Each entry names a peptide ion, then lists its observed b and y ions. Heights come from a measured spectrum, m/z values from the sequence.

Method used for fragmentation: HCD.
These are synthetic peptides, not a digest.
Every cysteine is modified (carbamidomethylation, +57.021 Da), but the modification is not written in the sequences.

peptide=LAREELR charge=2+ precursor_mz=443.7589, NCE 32
> mz:175.119 ab:96 <y(1)>
> mz:185.128 ab:16 <b(2)>
> mz:288.203 ab:55 <y(2)>
> mz:300.161 ab:3 <b(5)^2>
> mz:341.230 ab:11 <b(3)>
> mz:351.698 ab:11 <y(5)^2>
> mz:387.217 ab:16 <y(6)^2>
> mz:417.246 ab:19 <y(3)>
> mz:470.272 ab:11 <b(4)>
> mz:546.288 ab:37 <y(4)>
> mz:599.315 ab:100 <b(5)>
> mz:712.399 ab:56 <b(6)>

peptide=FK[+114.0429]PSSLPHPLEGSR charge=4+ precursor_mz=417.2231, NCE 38
> mz:175.119 ab:10 <y(1)>
> mz:262.151 ab:1 <y(2)>
> mz:319.172 ab:15 <y(3)>
> mz:329.680 ab:7 <y(6)^2>
> mz:390.214 ab:5 <b(2)>
> mz:398.209 ab:8 <y(7)^2>
> mz:446.735 ab:7 <y(8)^2>
> mz:448.215 ab:13 <y(4)>
> mz:503.277 ab:1 <y(9)^2>
> mz:561.299 ab:13 <y(5)>
> mz:590.309 ab:2 <y(11)^2>
> mz:658.352 ab:100 <y(6)>
> mz:661.330 ab:2 <b(5)>
> mz:795.411 ab:8 <y(7)>
> mz:892.464 ab:21 <y(8)>

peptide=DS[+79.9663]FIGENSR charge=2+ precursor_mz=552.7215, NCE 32
> mz:175.119 ab:2 <y(1)>
> mz:262.151 ab:1 <y(2)>
> mz:283.033 ab:2 <b(2)>
> mz:338.175 ab:2 <y(6)^2>
> mz:376.194 ab:7 <y(3)>
> mz:430.101 ab:1 <b(3)>
> mz:505.237 ab:6 <y(4)>
> mz:562.258 ab:100 <y(5)>
> mz:675.342 ab:42 <y(6)>
> mz:822.410 ab:4 <y(7)>

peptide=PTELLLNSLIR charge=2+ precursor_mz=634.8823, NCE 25
> mz:175.119 ab:14 <y(1)>
> mz:199.108 ab:32 <b(2)>
> mz:288.203 ab:10 <y(2)>
> mz:328.150 ab:34 <b(3)>
> mz:401.287 ab:5 <y(3)>
> mz:441.234 ab:51 <b(4)>
> mz:488.319 ab:16 <y(4)>
> mz:535.832 ab:2 <y(9)^2>
> mz:554.318 ab:38 <b(5)>
> mz:586.356 ab:6 <y(10)^2>
> mz:602.362 ab:54 <y(5)>
> mz:667.403 ab:19 <b(6)>
> mz:715.446 ab:100 <y(6)>
> mz:781.445 ab:4 <b(7)>
> mz:828.530 ab:74 <y(7)>
> mz:868.477 ab:2 <b(8)>
> mz:941.614 ab:43 <y(8)>
> mz:981.562 ab:3 <b(9)>
> mz:1070.657 ab:59 <y(9)>
> mz:1094.646 ab:5 <b(10)>
> mz:1171.704 ab:30 <y(10)>

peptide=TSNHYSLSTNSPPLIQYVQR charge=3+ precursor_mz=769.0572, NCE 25
> mz:175.119 ab:2 <y(1)>
> mz:303.178 ab:2 <y(2)>
> mz:402.246 ab:1 <y(3)>
> mz:508.798 ab:6 <y(8)^2>
> mz:553.249 ab:4 <b(10)^2>
> mz:557.324 ab:100 <y(9)^2>
> mz:565.309 ab:6 <y(4)>
> mz:596.765 ab:12 <b(11)^2>
> mz:600.840 ab:6 <y(10)^2>
> mz:603.252 ab:2 <b(5)>
> mz:645.291 ab:4 <b(12)^2>
> mz:693.368 ab:12 <y(5)>
> mz:693.818 ab:4 <b(13)^2>
> mz:750.360 ab:2 <b(14)^2>
> mz:803.368 ab:6 <b(7)>
> mz:806.452 ab:9 <y(6)>
> mz:890.400 ab:4 <b(8)>
> mz:919.536 ab:4 <y(7)>
> mz:1016.589 ab:33 <y(8)>
> mz:1105.491 ab:6 <b(10)>
> mz:1113.641 ab:22 <y(9)>
> mz:1192.523 ab:26 <b(11)>
> mz:1200.674 ab:2 <y(10)>

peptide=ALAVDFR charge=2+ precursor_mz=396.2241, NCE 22
> mz:185.128 ab:35 <b(2)>
> mz:256.166 ab:9 <b(3)>
> mz:304.164 ab:2 <y(5)^2>
> mz:322.187 ab:20 <y(2)>
> mz:360.706 ab:4 <y(6)^2>
> mz:437.214 ab:12 <y(3)>
> mz:536.283 ab:19 <y(4)>
> mz:607.320 ab:100 <y(5)>
> mz:720.404 ab:2 <y(6)>

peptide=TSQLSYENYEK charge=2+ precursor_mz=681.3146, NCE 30
> mz:147.113 ab:7 <y(1)>
> mz:189.087 ab:13 <b(2)>
> mz:276.155 ab:5 <y(2)>
> mz:317.146 ab:23 <b(3)>
> mz:423.187 ab:1 <y(6)^2>
> mz:430.230 ab:11 <b(4)>
> mz:439.219 ab:9 <y(3)>
> mz:466.703 ab:2 <y(7)^2>
> mz:553.262 ab:18 <y(4)>
> mz:682.304 ab:23 <y(5)>
> mz:845.368 ab:31 <y(6)>
> mz:932.400 ab:100 <y(7)>
> mz:1045.484 ab:51 <y(8)>
> mz:1173.542 ab:11 <y(9)>
> mz:1260.574 ab:2 <y(10)>

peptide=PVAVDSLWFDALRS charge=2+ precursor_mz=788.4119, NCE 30
> mz:197.128 ab:69 <b(2)>
> mz:268.166 ab:93 <b(3)>
> mz:367.234 ab:22 <b(4)>
> mz:446.272 ab:21 <y(4)>
> mz:482.261 ab:21 <b(5)>
> mz:561.299 ab:15 <y(5)>
> mz:708.367 ab:28 <y(6)>
> mz:894.447 ab:63 <y(7)>
> mz:1007.531 ab:19 <y(8)>
> mz:1094.563 ab:45 <y(9)>
> mz:1209.590 ab:81 <y(10)>
> mz:1308.658 ab:45 <y(11)>
> mz:1379.695 ab:100 <y(12)>
> mz:1478.764 ab:8 <y(13)>

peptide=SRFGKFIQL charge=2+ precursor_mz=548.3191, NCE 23
> mz:244.140 ab:10 <b(2)>
> mz:260.160 ab:47 <y(2)>
> mz:373.245 ab:13 <y(3)>
> mz:418.742 ab:13 <b(7)^2>
> mz:482.772 ab:85 <b(8)^2>
> mz:520.313 ab:9 <y(4)>
> mz:576.325 ab:22 <b(5)>
> mz:723.394 ab:25 <b(6)>
> mz:836.478 ab:100 <b(7)>
> mz:852.498 ab:8 <y(7)>
> mz:964.536 ab:4 <b(8)>

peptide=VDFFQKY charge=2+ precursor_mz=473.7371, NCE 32
> mz:182.081 ab:19 <y(1)>
> mz:215.103 ab:71 <b(2)>
> mz:293.155 ab:12 <y(4)^2>
> mz:310.176 ab:100 <y(2)>
> mz:362.171 ab:16 <b(3)>
> mz:438.235 ab:23 <y(3)>
> mz:585.303 ab:51 <y(4)>
> mz:732.372 ab:44 <y(5)>
> mz:847.398 ab:45 <y(6)>

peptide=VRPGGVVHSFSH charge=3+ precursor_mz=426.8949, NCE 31
> mz:156.077 ab:98 <y(1)>
> mz:243.109 ab:33 <y(2)>
> mz:256.177 ab:15 <b(2)>
> mz:307.638 ab:73 <y(5)^2>
> mz:357.172 ab:9 <y(6)^2>
> mz:390.177 ab:15 <y(3)>
> mz:401.738 ab:21 <b(8)^2>
> mz:445.254 ab:20 <b(9)^2>
> mz:467.272 ab:40 <b(5)>
> mz:477.209 ab:59 <y(4)>
> mz:512.254 ab:21 <y(10)^2>
> mz:562.304 ab:17 <b(11)^2>
> mz:566.341 ab:100 <b(6)>
> mz:614.268 ab:36 <y(5)>
> mz:665.409 ab:82 <b(7)>
> mz:713.337 ab:7 <y(6)>

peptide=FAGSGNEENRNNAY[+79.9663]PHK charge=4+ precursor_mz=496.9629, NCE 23
> mz:147.113 ab:2 <y(1)>
> mz:191.116 ab:48 <y(3)^2>
> mz:219.113 ab:36 <b(2)>
> mz:276.134 ab:2 <b(3)>
> mz:381.224 ab:19 <y(3)>
> mz:484.540 ab:3 <y(11)^3>
> mz:522.555 ab:8 <y(12)^3>
> mz:534.231 ab:3 <b(6)>
> mz:540.243 ab:2 <y(8)^2>
> mz:541.562 ab:15 <y(13)^3>
> mz:570.572 ab:22 <y(14)^3>
> mz:588.755 ab:3 <b(11)^2>
> mz:589.580 ab:100 <y(15)^3>
> mz:597.264 ab:27 <y(9)^2>
> mz:613.259 ab:44 <y(16)^3>
> mz:613.580 ab:21 <b(16)^3>
> mz:624.254 ab:11 <y(4)>
> mz:645.777 ab:3 <b(12)^2>
> mz:661.786 ab:30 <y(10)^2>
> mz:681.295 ab:8 <b(13)^2>
> mz:695.291 ab:6 <y(5)>
> mz:726.307 ab:23 <y(11)^2>
> mz:783.328 ab:12 <y(12)^2>
> mz:811.839 ab:29 <y(13)^2>
> mz:855.355 ab:7 <y(14)^2>
> mz:883.866 ab:2 <y(15)^2>
> mz:923.377 ab:2 <y(7)>

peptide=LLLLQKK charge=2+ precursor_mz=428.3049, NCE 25
> mz:147.113 ab:3 <y(1)>
> mz:227.175 ab:35 <b(2)>
> mz:275.208 ab:5 <y(2)>
> mz:315.221 ab:13 <y(5)^2>
> mz:340.259 ab:6 <b(3)>
> mz:371.763 ab:16 <y(6)^2>
> mz:403.266 ab:6 <y(3)>
> mz:516.350 ab:24 <y(4)>
> mz:629.434 ab:100 <y(5)>
> mz:742.519 ab:22 <y(6)>

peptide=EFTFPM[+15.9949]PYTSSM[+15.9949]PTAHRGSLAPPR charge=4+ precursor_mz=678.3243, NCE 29
> mz:175.119 ab:8 <y(1)>
> mz:277.118 ab:12 <b(2)>
> mz:369.224 ab:4 <y(3)>
> mz:378.166 ab:8 <b(3)>
> mz:420.570 ab:9 <y(12)^3>
> mz:469.582 ab:4 <y(13)^3>
> mz:498.593 ab:2 <y(14)^3>
> mz:525.234 ab:2 <b(4)>
> mz:527.604 ab:2 <y(15)^3>
> mz:531.302 ab:8 <y(10)^2>
> mz:581.826 ab:8 <y(11)^2>
> mz:615.641 ab:2 <y(17)^3>
> mz:630.352 ab:100 <y(12)^2>
> mz:647.992 ab:29 <y(18)^3>
> mz:697.003 ab:6 <y(19)^3>
> mz:703.870 ab:9 <y(13)^2>
> mz:729.354 ab:58 <y(20)^3>
> mz:747.386 ab:12 <y(14)^2>
> mz:769.323 ab:2 <b(6)>
> mz:778.377 ab:12 <y(21)^3>
> mz:790.902 ab:19 <y(15)^2>
> mz:841.426 ab:30 <y(16)^2>
> mz:922.957 ab:9 <y(17)^2>
> mz:971.484 ab:86 <y(18)^2>
> mz:1093.528 ab:4 <y(20)^2>